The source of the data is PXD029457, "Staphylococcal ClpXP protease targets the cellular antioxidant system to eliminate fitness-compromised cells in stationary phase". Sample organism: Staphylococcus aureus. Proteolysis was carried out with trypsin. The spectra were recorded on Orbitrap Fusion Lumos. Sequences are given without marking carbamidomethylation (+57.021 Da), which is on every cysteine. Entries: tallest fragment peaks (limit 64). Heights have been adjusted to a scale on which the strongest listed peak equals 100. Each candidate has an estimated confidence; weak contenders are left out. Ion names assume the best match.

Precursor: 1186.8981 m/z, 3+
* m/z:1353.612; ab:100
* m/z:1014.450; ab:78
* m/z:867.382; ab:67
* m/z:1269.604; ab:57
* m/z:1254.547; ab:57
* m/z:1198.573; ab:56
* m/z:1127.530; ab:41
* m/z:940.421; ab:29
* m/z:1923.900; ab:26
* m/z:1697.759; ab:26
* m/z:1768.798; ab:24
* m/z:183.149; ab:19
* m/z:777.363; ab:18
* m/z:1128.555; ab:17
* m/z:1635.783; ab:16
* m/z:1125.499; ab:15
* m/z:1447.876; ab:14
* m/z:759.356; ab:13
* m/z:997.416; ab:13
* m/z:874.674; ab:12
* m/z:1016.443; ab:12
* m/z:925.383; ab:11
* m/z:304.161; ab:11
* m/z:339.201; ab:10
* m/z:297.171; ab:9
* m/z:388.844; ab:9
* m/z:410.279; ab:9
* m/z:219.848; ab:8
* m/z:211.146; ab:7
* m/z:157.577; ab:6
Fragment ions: 304.16 = y_2 +ER; 867.38 = y_7; 1014.45 = y_8 +F; 1127.53 = y_9 +L; 1198.57 = y_10 +A; 1269.60 = y_11 +A; 1697.76 = y_15; 1768.80 = y_16 +A; 777.36 = b_6; 940.42 = b_7 +Y; 1125.50 = b_9 +GQ; 1254.55 = b_10 +E; 1353.61 = b_11 +V; 997.42 = y_8-NH3; 759.36 = b_6-H2O; 183.15 = int. PI-CO; 211.15 = int. PI; 339.20 = int. PIAG
Proposed peptide: TIDYHFYGQEVPIAGVAGDQQAALFGQACFER
Chance of being right: 90%
Other contenders: nothing close
Modified residues: only the fixed ones
Calculated mass: 3557.6674 Da
Matched intensity: 81%
Cleavages seen: 13 of 31
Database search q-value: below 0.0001